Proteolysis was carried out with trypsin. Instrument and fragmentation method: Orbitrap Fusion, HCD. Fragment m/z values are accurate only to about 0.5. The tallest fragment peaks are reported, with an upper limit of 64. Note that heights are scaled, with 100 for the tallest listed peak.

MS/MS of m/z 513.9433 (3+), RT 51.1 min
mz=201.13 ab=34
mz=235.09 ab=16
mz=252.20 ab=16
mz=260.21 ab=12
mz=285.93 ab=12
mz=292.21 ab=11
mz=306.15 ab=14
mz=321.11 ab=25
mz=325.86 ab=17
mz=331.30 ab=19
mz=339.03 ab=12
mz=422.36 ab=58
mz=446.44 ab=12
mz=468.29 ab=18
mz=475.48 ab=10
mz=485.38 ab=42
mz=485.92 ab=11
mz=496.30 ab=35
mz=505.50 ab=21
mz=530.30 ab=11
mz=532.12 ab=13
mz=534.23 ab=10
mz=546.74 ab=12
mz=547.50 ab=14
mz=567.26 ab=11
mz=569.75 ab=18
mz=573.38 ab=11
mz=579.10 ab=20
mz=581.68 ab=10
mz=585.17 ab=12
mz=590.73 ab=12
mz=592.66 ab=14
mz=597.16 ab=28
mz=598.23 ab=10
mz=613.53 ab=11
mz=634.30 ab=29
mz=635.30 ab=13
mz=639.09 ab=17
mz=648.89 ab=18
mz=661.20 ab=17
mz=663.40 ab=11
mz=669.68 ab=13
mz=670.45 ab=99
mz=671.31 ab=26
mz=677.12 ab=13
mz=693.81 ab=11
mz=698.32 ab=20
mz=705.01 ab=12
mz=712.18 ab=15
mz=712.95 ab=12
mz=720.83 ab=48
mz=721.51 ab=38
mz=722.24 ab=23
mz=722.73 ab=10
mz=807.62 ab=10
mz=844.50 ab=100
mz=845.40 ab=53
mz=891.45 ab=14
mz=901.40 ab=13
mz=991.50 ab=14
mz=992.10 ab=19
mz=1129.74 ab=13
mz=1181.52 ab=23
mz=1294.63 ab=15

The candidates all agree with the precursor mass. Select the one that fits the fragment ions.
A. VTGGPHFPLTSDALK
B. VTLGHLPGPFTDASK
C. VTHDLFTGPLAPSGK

Answer: A
b and y ions that find a matching peak: 13 for A, 5 for B and 5 for C.

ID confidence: 0.99
Fragment ions: 201.13 b2, 260.21 y2, 331.30 y3, 422.36 y8 2+ or y12-H2O 3+, 446.44 y4, 496.30 y9 2+, 613.53 y11 2+, 634.30 y6, 635.30 y6 13C, 670.45 y13 2+, 720.83 y14 2+, 844.50 y8, 845.40 y8 13C, 991.50 y9